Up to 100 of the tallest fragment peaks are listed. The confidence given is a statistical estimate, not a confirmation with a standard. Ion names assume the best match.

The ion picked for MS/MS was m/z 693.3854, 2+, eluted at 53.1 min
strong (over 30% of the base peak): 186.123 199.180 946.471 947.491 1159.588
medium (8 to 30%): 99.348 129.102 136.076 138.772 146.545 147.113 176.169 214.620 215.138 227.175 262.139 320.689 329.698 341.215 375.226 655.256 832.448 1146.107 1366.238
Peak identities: 147.113 = y(1) | 262.139 = y(2) | 375.226 = y(3) | 832.448 = y(7) | 946.471 = y(8) | 1159.588 = y(10) | 227.175 = b(2) | 341.215 = b(3) | 129.102 = y(1)-H2O | 199.180 = a(2)
First choice: LINVNQTDILDK
Chance of being right: 99%
Mods: none; Theoretical neutral mass: 1384.7562 Da; Share of listed intensity explained: 62%; Source protein: VWFA domain-containing protein (GSPATT00015403001, A0DBV9); Species: Paramecium tetraurelia; Stretches of unproven order: Q6-I9

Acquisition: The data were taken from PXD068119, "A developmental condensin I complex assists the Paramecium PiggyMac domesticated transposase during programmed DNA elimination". Source species: Paramecium tetraurelia. For digestion, trypsin was used. MS instrument: timsTOF Pro 2.